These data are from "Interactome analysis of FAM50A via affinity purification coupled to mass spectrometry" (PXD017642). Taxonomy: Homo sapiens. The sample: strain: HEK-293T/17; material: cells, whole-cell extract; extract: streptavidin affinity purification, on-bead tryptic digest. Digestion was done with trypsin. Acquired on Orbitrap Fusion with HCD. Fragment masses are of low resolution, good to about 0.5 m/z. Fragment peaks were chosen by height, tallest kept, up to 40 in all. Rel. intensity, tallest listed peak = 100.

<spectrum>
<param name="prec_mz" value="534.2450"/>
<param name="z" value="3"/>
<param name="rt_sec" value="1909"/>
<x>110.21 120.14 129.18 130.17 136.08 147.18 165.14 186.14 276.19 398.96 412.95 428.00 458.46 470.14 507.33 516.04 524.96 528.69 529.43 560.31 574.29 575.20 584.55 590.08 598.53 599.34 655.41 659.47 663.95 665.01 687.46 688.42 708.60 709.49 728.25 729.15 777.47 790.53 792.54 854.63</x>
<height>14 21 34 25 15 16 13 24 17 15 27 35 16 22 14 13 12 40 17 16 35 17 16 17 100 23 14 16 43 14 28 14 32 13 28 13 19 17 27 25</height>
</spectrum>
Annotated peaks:
y1+ +K 147.18
y6+ 777.47
y11++ 708.60
b4+ 574.29
b5+ +L 687.46
b6++ +H 412.95
b7++ +N 470.14
b9++ +QE 598.53
b10++ +M 663.95
b11++ +Q 728.25
y1-H2O+ 129.18
b8-H2O++ 524.96
precursor-H2O+++ 528.69
imm. H 110.21
b4+ iso1 575.20
b5+ iso1 688.42
Peptide call: (fo)-RMEELHNQEMQK [more likely than not, 75%]
Neutral mass: 1599.713 Da